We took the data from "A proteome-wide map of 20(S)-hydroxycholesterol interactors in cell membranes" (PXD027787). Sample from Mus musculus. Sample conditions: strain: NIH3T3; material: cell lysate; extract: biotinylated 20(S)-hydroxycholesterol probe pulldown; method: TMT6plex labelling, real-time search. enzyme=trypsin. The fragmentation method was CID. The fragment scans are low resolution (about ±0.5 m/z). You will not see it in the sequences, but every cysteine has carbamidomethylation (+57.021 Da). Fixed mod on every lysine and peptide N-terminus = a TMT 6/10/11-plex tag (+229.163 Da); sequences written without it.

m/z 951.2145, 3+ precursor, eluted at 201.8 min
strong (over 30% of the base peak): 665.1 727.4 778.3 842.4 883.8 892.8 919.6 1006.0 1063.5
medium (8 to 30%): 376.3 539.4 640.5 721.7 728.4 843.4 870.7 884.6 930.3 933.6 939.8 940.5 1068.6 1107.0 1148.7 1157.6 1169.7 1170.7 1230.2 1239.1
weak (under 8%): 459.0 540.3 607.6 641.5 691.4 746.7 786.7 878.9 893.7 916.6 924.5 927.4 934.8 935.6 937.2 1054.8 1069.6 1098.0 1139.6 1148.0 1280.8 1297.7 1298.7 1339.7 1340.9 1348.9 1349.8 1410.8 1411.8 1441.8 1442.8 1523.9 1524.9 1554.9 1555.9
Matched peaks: y1 376.3, b4^2 459.0, y2 539.4, y2+i 540.3, b7^2 607.6, y3 640.5, y3+i 641.5, b8^2 665.1, b9^2 721.7, y4 727.4, y4+i 728.4, b10^2 778.3, y5 842.4, y5+i 843.4, b12^2 892.8, b4 916.6, b13-NH3^2 or b13-H2O^2 940.5, b14^2 1006.0, b15^2 1063.5, y7 1068.6, y7+i 1069.6, b16^2 1107.0, b17^2 1157.6, y8 1169.7, y8+i 1170.7, b18-NH3^2 or b18-H2O^2 1230.2, b18^2 1239.1, y9 1297.7, y9+i 1298.7, y10 1410.8, y10+i 1411.8, b9 1441.8, b9+i 1442.8, y11 1523.9, b10 1554.9, b10+i 1555.9
Sequences that fit:
* LSKEPAEDILQTLLDSTYK (confidence 0.99)
Modifications: only the fixed ones | Theoretical neutral mass: 2850.6199 Da | Precursor mass error: +0.6 ppm | Share of listed intensity explained: 70% | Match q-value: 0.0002 | Measured neutral mass: 2850.622 Da